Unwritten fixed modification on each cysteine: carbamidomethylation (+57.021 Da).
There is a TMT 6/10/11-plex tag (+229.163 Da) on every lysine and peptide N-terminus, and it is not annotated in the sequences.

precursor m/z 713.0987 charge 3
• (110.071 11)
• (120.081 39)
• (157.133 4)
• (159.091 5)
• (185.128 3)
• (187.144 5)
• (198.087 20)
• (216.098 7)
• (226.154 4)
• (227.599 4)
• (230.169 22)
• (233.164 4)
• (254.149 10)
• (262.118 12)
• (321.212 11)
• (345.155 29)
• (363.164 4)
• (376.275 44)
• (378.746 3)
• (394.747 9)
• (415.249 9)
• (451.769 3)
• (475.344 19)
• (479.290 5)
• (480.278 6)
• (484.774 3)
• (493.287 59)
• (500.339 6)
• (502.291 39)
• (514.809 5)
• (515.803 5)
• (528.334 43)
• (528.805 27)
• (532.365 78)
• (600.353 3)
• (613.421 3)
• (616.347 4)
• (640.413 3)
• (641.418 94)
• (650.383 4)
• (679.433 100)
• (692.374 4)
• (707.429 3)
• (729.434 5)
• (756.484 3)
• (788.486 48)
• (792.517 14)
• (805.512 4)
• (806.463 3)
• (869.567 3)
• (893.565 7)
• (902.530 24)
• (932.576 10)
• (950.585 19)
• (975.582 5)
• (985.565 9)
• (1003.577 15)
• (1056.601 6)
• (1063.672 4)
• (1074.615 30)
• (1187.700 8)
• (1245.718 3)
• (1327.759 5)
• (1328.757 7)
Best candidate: ANIIFNTALGTIFGVK (confidence 0.99)
Modified residues: only the fixed ones
Molecular formula: C95[13C]8H167N21[15N]2O25
Mass error: +1.4 ppm
Explained intensity: 74%
Backbone bonds with an ion: 14 of 15
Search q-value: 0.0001
Protein: Sulfide:quinone oxidoreductase, mitochondrial (Sqor, Q9R112)
Protein positions: 225-240
Species: Mus musculus
Neutral mass: 2136.274 Da
Residues whose order the peaks leave open: A1-N2
Fragment annotation:
m/z 120.081: imm. F
m/z 157.133: AL-CO internal
m/z 185.128: AL internal
m/z 198.087: NT-H2O internal
m/z 216.098: NT internal
m/z 230.169: intact tag
m/z 262.118: FN internal
m/z 345.155: FNT-H2O internal
m/z 363.164: FNT internal
m/z 376.275: y1
m/z 415.249: b2
m/z 475.344: y2
m/z 500.339: a3
m/z 528.334: b3
m/z 532.365: y3
m/z 613.421: a4
m/z 641.418: b4
m/z 679.433: y4
m/z 788.486: b5
m/z 792.517: y5
m/z 893.565: y6
m/z 902.530: b6
m/z 932.576: y7-H2O
m/z 950.585: y7
m/z 975.582: a7
m/z 985.565: b7-H2O
m/z 1003.577: b7
m/z 1056.601: b8-H2O
m/z 1063.672: y8
m/z 1074.615: b8
m/z 1187.700: b9
m/z 1327.759: b11-H2O
m/z 1328.757: b11-H2O 13C

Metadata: Source organism: Mus musculus. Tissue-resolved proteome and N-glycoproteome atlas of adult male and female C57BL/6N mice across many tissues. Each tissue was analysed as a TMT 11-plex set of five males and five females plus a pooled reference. The proteins had been digested by trypsin. Instrument used: Orbitrap Exploris 240. Fragmentation used: HCD.